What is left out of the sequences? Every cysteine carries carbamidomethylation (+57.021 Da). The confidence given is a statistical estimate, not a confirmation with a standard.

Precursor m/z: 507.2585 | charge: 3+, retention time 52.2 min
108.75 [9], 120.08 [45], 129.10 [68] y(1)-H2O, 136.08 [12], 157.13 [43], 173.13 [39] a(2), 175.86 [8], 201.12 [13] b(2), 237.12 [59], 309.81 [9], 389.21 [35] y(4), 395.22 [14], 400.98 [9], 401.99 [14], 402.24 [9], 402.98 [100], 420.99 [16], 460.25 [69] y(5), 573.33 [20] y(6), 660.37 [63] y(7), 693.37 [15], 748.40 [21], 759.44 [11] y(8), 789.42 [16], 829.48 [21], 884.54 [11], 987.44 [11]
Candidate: LSEDQTSVSIAGGQK 0.90
Modifications: none
Bond coverage: 6 of 14
Order not fixed by the main ion series: L1-S2, E3-S7, G12-K15

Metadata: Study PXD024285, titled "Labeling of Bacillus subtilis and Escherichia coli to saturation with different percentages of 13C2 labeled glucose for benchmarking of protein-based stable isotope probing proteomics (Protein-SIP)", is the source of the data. Organisms in this study: Escherichia coli and Bacillus subtilis subsp. subtilis 6051-HGW. Sample details: strain: ATCC 6051; material: cells; medium: Bacillus minimal medium with glucose; treatment: glucose-2-13C labeling; dose: 0% 13C2 glucose (natural abundance). Protein cleavage by trypsin. Instrument: Q Exactive Plus; fragmentation: HCD.